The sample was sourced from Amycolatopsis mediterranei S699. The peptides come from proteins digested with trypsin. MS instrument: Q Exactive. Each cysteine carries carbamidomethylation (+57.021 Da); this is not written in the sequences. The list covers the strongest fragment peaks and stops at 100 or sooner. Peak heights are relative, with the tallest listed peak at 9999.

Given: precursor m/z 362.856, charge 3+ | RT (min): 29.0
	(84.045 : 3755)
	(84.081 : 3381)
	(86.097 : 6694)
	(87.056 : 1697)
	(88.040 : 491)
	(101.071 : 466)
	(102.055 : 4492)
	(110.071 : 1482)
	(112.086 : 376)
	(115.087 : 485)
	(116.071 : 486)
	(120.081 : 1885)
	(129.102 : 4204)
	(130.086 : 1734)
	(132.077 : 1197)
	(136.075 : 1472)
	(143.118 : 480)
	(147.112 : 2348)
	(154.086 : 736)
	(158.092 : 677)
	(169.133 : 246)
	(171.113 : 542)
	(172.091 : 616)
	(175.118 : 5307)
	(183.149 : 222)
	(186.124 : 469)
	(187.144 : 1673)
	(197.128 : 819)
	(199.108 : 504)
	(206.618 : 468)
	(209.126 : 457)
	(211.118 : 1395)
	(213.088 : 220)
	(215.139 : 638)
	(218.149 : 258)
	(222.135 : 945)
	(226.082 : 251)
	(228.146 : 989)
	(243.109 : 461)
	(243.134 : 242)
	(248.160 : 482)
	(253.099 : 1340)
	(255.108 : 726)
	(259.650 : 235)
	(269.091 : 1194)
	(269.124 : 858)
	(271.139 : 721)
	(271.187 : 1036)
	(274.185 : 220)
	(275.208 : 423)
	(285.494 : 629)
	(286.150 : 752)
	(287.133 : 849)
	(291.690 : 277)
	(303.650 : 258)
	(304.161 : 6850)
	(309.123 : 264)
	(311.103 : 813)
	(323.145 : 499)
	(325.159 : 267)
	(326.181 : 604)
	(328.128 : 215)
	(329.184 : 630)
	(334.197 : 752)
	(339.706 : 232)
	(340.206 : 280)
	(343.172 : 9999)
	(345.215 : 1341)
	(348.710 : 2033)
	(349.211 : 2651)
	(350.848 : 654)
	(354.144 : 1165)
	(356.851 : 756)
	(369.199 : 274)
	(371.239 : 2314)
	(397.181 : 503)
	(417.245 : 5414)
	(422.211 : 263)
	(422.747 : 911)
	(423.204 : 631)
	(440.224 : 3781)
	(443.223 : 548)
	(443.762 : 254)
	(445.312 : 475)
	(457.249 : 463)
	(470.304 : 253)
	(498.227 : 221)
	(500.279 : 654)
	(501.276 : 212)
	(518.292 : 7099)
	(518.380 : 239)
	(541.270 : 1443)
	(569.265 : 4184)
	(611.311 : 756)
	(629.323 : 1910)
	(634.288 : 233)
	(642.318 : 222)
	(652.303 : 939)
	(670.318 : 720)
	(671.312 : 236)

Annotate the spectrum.
84.045: immonium E-18; 86.097: immonium L/I; 88.040: immonium D; 102.055: immonium E; 112.086: immonium R-17; 158.092: y1-17; 172.091: b3^2; 175.118: y1; 187.144: int. TI-28; 197.128: int. TI-18; 209.126: y3^2; 211.118: b2-17; 213.088: int. DP; 215.139: int. TI; 228.146: b2; 243.134: int. IE; 259.650: y4^2; 286.150: y2-18; 287.133: y2-17; 304.161: y2; 325.159: b3-18; 343.172: b3; 356.851: parent-18^3; 417.245: y3; 422.211: b4-18; 440.224: b4; 498.227: int. RDPE; 500.279: y4-18; 518.292: y4; 541.270: a5; 569.265: b5; 629.323: y5-18; 642.318: a6; 652.303: b6-18; 670.318: b6

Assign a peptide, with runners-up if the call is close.
ARDPETIER
Confidence in the match: secure

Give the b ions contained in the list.
b2, b3, b4, b5 and b6.

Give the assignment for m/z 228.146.
The peak at m/z 228.146 is b2: the first 2 residues (AR), charge 1+.

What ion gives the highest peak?
Peak at m/z 343.172, assigned b3: the first 3 residues (ARD), charge 1+.

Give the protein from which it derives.
DUF3618 domain-containing protein (RAM_39525, A0A9R0P532), residues 2 to 10.